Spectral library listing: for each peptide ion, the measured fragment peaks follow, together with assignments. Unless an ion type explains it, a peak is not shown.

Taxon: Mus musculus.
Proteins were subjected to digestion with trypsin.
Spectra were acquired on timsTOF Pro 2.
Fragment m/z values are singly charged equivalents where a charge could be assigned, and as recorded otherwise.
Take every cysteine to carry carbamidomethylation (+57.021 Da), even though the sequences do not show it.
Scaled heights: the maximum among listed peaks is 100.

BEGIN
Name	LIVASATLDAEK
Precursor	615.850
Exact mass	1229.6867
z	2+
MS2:
(1004.526) 100 [y(10)]
(905.455) 74 [y(9)]
(834.419) 47 [y(8)]
(747.386) 17 [y(7)]
(676.352) 10 [y(6)]
(326.240) 9 [b(3)]
(397.277) 7 [b(4)]
(502.764) 7 [y(10)²⁺]
(462.216) 5 [y(4)]
(729.381) 3 [y(7)-H2O]
(606.836) 3 [p-H2O²⁺]
END
Estimated probability: 0.99

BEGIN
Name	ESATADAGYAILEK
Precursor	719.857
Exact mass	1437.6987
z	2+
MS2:
(1438.702) 100 [p]
(979.508) 86 [y(9)]
(793.443) 74 [y(7)]
(864.483) 59 [y(8)]
(1050.553) 45 [y(10)]
(389.236) 31 [y(3)]
(711.351) 29 [p-NH3²⁺]
(371.154) 23 [b(4)-H2O]
(646.262) 23 [b(7)]
(573.358) 22 [y(5)]
(736.425) 22 [y(6)]
(628.254) 21 [b(7)-H2O]
(389.167) 20 [b(4)]
(685.279) 20 [b(8)-H2O]
(442.192) 18 [b(5)-H2O]
(1151.611) 17 [y(11)]
(603.305) 14 [y(12)-NH3²⁺]
END
Estimated probability: 0.99